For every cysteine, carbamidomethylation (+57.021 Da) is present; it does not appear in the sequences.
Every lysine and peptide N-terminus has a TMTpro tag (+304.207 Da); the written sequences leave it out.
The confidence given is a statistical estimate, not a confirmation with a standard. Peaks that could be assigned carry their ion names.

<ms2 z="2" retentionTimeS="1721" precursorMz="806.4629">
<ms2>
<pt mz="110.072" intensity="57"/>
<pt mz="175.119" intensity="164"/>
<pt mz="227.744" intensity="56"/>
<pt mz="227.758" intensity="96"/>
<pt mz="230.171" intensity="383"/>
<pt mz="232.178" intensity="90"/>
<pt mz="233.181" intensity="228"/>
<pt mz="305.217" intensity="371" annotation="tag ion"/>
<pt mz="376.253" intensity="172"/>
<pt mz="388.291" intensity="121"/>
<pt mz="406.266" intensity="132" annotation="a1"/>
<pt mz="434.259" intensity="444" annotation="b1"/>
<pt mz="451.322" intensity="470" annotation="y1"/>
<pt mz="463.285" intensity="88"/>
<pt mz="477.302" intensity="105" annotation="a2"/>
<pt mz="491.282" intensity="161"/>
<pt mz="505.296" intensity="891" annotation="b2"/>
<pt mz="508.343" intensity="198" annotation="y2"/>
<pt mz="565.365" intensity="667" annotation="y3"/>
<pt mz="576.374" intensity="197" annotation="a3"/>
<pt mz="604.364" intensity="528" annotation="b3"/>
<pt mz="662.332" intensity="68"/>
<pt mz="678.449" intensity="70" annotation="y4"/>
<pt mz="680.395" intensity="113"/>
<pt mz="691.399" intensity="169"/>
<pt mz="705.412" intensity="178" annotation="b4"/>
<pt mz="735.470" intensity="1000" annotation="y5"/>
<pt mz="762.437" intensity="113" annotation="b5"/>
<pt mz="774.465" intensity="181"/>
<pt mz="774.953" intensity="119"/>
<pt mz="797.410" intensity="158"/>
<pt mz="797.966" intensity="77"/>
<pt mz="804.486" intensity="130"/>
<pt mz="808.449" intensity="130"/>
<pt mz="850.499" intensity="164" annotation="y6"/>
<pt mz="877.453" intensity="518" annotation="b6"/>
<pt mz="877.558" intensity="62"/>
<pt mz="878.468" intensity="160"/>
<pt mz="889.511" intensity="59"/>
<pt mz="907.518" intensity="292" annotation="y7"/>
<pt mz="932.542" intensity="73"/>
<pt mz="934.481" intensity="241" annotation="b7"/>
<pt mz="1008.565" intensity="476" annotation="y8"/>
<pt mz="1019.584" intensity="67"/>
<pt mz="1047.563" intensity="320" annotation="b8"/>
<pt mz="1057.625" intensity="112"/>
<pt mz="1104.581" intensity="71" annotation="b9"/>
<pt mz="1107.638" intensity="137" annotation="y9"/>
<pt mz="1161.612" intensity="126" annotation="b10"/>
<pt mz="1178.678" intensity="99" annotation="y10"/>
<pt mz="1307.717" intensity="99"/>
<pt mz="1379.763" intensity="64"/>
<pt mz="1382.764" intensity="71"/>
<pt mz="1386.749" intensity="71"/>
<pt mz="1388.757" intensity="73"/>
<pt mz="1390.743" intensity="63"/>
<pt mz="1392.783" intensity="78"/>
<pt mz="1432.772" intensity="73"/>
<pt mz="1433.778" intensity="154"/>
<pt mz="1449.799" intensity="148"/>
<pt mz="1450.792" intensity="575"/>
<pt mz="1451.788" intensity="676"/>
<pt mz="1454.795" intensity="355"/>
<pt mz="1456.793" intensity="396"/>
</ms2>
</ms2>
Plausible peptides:
1. EAVTGN(+0.98)GIGGK (confident)
Mods: deamidation on N6
Chemical formula: C57[13C]14H120N14[15N]4O23
Calculated monoisotopic mass: 1610.9125 Da
Bonds covered: 10 of 10
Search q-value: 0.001
From protein: E3 SUMO-protein ligase CBX4 (CBX4, O00257)
Position in protein: 239-249
Taxon: Homo sapiens
Stretches of unproven order: none

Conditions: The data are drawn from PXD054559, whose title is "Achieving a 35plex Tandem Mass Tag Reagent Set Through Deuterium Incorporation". The origin of the sample is Homo sapiens. Enzyme used for proteolysis: trypsin. Peptides were fragmented with HCD.